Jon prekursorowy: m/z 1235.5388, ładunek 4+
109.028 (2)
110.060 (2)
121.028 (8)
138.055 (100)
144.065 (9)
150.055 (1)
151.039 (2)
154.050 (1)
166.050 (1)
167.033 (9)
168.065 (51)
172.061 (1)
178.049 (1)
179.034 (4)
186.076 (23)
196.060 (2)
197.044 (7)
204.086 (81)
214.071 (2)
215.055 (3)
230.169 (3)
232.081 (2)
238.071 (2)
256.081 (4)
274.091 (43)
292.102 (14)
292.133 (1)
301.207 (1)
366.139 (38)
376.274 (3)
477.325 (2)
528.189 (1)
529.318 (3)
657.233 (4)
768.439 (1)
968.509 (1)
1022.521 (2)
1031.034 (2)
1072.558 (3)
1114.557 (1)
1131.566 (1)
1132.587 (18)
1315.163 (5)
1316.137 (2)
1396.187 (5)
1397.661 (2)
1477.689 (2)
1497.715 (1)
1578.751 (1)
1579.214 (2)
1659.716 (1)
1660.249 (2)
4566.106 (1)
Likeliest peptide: (+229.16)-ALDNSSLYAEYQTK(+229.16) carrying about 2878 Da of N-glycan of unsettled composition [0.90]
Measured neutral mass: 4938.126 Da
Fragment ions: 138.055 [oxonium HexNAc fragment], 204.086 [oxonium HexNAc], 168.065 [oxonium HexNAc-2H2O], 274.091 [oxonium NeuAc-H2O], 366.139 [oxonium HexHexNAc], 186.076 [oxonium HexNAc-H2O], 1132.587 [Y1++], 292.102 [oxonium NeuAc], 144.065 [oxonium HexNAc fragment], 1315.163 [Y3++], 1396.187 [Y4++], 657.233 [oxonium HexHexNAcNeuAc], 230.169 [cleaved tag], 529.318 [b3+], 376.274 [y1+], 1031.034 [Y0++], 477.325 [y2+], 301.207 [b1+], 768.439 [y4+], 968.509 [y6+], 528.189 [oxonium Hex2HexNAc], 1114.557 [y7-NH3+]

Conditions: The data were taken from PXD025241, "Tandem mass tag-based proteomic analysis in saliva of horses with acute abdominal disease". organism=Equus caballus. Recorded for this sample: material: saliva; mixed conditions: acute abdominal disease and healthy horses with pooled internal standard. Protease used: trypsin. For these measurements the instrument was Q Exactive Plus.